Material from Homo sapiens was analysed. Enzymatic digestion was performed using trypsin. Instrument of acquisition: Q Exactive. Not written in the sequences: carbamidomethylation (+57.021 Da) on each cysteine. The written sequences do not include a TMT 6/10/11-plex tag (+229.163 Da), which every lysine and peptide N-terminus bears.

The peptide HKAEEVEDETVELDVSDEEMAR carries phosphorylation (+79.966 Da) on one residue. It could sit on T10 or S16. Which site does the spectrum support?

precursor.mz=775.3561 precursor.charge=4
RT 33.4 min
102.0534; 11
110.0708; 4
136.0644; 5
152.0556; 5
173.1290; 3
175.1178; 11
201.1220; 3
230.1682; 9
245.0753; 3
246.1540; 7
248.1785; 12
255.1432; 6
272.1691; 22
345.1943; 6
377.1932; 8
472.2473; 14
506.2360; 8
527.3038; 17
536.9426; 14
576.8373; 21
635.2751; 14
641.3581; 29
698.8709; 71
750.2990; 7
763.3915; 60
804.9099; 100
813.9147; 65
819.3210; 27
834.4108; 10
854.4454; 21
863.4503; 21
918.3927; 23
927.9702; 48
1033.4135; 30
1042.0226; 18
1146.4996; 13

The modified site is S16, giving HKAEEVEDETVELDVS(ph)DEEMAR. What is seen for b10^2 at 813.9147, b11^2 at 863.4503 and b12^2 at 927.9702 fits S16 and does not fit T10.

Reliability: strong, 90%
Labelled peaks:
| m/z | ion |
|---|---|
| 175.12 | y1 |
| 246.15 | y2 |
| 377.19 | y3 |
| 506.24 | y4 |
| 635.28 | y5 |
| 750.30 | y6 |
| 527.30 | b5^2 |
| 576.84 | b6^2 |
| 641.36 | b7^2 |
| 698.87 | b8^2 |
| 763.39 | b9^2 |
| 813.91 | b10^2 |
| 863.45 | b11^2 |
| 927.97 | b12^2 |
| 1042.02 | b14^2 |
| 819.32 | y7-98 |
| 918.39 | y8-98 |
| 1033.41 | y9-98 |
| 1146.50 | y10-98 |
| 804.91 | b10-18^2 |
| 854.45 | b11-18^2 |
| 201.12 | int TV |
| 245.08 | int ED |
| 102.05 | immonium E |
| 110.07 | immonium H |
| 230.17 | tag ion |